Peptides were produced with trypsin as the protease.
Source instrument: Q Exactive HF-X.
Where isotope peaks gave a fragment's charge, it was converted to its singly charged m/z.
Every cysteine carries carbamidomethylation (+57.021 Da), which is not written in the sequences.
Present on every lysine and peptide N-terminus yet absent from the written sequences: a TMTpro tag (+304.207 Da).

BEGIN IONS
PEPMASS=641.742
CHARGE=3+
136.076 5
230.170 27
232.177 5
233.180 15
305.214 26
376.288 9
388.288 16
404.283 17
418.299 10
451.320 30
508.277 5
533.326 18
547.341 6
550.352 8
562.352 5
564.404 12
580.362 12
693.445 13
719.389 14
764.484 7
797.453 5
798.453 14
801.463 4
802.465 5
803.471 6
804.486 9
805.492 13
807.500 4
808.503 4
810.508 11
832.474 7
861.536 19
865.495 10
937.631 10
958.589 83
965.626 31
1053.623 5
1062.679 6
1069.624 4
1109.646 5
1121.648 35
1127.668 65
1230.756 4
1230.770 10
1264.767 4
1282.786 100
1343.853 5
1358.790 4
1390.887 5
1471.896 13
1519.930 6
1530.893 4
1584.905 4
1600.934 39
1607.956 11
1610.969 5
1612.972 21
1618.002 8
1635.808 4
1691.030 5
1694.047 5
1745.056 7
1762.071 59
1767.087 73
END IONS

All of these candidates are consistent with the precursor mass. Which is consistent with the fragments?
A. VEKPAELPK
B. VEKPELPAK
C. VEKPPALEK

The answer is C.

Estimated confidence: secure, 99%
Peak annotations:
- 451.320: y1 +K
- 580.362: y2 +E
- 693.445: y3 +L
- 764.484: y4 +A
- 861.536: y5 +P
- 958.589: y6 +P
- 1390.887: y7 +K
- 1519.930: y8 +E
- 404.283: b1 +V
- 533.326: b2 +E
- 965.626: b3 +K
- 1062.679: b4 +P
- 1230.770: b6 +PA
- 1343.853: b7 +L
- 562.352: y2-H2O
- 376.288: a1
- 937.631: a3
- 508.277: PPALE internal
- 305.214: intact tag